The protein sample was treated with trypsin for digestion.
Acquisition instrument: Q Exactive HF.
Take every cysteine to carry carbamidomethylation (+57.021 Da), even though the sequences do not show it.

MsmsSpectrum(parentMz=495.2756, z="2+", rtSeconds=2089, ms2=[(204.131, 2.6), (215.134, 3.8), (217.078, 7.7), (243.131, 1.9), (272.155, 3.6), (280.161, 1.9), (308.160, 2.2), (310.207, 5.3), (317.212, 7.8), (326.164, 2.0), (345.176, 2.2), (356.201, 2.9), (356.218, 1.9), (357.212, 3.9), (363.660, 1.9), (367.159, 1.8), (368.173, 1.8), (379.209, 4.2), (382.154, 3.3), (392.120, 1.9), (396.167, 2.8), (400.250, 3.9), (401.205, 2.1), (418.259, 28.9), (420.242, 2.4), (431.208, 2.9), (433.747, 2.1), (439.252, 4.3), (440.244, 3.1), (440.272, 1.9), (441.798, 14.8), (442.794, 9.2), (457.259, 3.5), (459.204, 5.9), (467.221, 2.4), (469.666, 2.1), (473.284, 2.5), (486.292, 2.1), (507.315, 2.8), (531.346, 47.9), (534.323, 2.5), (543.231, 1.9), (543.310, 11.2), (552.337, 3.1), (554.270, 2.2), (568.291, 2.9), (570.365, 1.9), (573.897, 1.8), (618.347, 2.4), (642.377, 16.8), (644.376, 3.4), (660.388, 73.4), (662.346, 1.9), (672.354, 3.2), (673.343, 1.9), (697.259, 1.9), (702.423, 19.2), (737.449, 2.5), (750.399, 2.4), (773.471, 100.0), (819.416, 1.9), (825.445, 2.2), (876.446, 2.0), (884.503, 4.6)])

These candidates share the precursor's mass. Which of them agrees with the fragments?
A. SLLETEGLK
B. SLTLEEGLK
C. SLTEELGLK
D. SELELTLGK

SELELTLGK, option D. Matched fragment ions of the b and y series: 2 for A, 2 for B, 3 for C and 9 for D.

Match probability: 99%
Fragment matches:
| m/z | ion |
|---|---|
| 773.471 | y7 |
| 660.388 | y6 |
| 531.346 | y5 |
| 418.259 | y4 |
| 642.377 | y6-H2O |
| 317.212 | y3 |
| 217.078 | b2 |
| 459.204 | b4 |
| 884.503 | y8-H2O |
| 400.250 | y4-H2O |
| 457.259 | int(LELT) |
| 431.208 | a4 |
| 204.131 | y2 |
| 554.270 | b5-H2O |
| 825.445 | b8-H2O |
| 673.343 | b6 |
| 243.131 | int(EL) |
| 356.218 | int(LEL) |